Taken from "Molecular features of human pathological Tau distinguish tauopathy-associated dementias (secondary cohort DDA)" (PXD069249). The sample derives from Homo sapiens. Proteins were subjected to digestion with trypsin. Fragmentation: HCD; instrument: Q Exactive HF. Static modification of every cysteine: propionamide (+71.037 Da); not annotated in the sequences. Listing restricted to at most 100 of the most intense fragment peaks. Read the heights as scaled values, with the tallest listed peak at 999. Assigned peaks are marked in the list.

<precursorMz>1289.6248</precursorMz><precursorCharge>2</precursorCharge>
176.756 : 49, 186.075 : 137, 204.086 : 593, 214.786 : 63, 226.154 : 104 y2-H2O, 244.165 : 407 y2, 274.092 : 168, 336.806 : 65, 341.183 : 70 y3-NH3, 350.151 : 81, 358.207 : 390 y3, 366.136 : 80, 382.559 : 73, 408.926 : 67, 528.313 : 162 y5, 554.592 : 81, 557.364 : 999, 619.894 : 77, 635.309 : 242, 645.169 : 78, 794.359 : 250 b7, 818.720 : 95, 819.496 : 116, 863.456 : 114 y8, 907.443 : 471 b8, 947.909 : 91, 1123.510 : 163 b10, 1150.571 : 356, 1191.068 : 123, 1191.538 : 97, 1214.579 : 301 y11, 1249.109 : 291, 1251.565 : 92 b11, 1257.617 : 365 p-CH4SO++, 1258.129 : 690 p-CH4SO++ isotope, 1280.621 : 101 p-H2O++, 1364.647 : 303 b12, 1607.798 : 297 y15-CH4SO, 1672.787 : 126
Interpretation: TPGTWNHITDQIGM[+15.9949]FSFTGLNPK
Certainty: 0.90
Runners-up: none
PTMs: oxidation on M14
Formula: C116H172N30O35S
Calculated mass: 2577.2322 Da
Precursor mass error: +1.1 ppm
Share of listed intensity explained: 51%
Bond coverage: 9 of 22
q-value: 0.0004
Protein: Aspartate aminotransferase, cytoplasmic (GOT1, P17174)
Residues whose order the peaks leave open: T1-H7, T9-D10, G13-F15, S16-T18, G19-L20, P22-K23